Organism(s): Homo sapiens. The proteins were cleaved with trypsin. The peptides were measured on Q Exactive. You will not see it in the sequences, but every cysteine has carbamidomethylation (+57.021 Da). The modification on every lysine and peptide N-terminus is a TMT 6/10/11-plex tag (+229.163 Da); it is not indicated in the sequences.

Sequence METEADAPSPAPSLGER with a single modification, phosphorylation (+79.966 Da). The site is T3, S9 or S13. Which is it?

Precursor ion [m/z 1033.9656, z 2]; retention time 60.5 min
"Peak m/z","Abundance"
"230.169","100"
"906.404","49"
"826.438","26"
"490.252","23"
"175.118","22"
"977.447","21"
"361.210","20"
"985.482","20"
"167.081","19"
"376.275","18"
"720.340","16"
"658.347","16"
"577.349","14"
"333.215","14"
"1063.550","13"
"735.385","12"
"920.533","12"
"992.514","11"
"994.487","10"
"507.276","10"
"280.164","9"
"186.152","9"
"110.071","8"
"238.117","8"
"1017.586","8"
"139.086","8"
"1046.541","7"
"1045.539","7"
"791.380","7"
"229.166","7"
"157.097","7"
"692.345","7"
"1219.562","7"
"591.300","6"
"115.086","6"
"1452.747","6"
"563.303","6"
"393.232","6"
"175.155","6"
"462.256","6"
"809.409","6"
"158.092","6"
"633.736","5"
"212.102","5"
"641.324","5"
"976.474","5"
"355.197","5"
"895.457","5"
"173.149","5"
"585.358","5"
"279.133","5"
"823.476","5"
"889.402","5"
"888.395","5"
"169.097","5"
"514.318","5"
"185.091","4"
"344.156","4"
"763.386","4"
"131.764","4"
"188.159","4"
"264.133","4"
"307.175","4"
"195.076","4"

It is on S9, making the peptide METEADAPS(ph)PAPSLGER. Supporting ion data: y6 at 658.347 and y8 at 826.438. Fit: S9, not S13. b4 at 720.340, b6 at 906.404 and b7 at 977.447 will fit S9 but will not fit T3.

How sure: near certain
Peak assignments:
internal-PS-28	157.097
y1-17	158.092
internal-PS-18	167.081
internal-AP	169.097
y1	175.118
internal-PS	185.091
tag ion	230.169
a1	333.215
y3-17	344.156
internal-PSLG	355.197
b1	361.210
a2	462.256
b2	490.252
a3	563.303
b3	591.300
y6-17	641.324
y6	658.347
a4	692.345
b4	720.340
a5	763.386
b5	791.380
y8-17	809.409
y8	826.438
b6-18	888.395
b6-18+i	889.402
y9-98	895.457
b6	906.404
b7	977.447
y10-98	992.514
y11-98	1063.550